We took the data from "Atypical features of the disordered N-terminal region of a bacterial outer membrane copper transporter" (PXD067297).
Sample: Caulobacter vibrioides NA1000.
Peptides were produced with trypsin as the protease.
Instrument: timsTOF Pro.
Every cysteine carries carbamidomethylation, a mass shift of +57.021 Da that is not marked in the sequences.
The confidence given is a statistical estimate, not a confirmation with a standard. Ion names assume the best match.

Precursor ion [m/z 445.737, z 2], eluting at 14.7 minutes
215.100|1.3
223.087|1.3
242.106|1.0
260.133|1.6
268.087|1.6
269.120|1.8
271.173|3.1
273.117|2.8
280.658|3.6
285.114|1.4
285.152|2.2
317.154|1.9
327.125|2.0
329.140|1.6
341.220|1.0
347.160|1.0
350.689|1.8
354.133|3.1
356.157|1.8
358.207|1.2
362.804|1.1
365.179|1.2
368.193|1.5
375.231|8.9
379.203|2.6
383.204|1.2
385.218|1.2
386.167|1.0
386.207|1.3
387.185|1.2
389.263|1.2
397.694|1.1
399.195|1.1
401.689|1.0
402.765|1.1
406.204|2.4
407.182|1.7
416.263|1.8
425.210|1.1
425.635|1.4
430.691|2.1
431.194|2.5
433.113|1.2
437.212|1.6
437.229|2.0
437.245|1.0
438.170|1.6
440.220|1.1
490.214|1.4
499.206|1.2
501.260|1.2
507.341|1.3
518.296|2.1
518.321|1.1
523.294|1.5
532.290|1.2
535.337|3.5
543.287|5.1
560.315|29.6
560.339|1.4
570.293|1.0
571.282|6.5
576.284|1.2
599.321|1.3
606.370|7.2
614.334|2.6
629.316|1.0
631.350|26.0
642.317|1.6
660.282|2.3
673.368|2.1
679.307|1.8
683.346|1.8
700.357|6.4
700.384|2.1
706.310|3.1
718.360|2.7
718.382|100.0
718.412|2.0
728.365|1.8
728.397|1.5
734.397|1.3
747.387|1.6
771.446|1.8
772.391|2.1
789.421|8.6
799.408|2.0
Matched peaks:
375.231 → y3+
560.315 → y5+
280.658 → y5++
631.350 → y6+
718.382 → y7+
789.421 → y8+
271.173 → y2-NH3+
358.207 → y3-NH3+
543.287 → y5-NH3+
614.334 → y6-NH3+
700.384 → y7-H2O+
350.689 → y7-H2O++
772.391 → y8-NH3+
386.207 → y8-H2O++
499.206 → b6-NH3+
437.229 → precursor-NH3++
273.117 → SAN internal
ID: TASANASLR
Reliability: 0.99
Modified residues: none | Bonds covered: 5 of 8 | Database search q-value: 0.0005 | Organism: Caulobacter vibrioides | Precursor neutral mass: 889.459 Da | Cleavage: one end was not made by the enzyme | Residues whose order the peaks leave open: N5-A6, S7-R9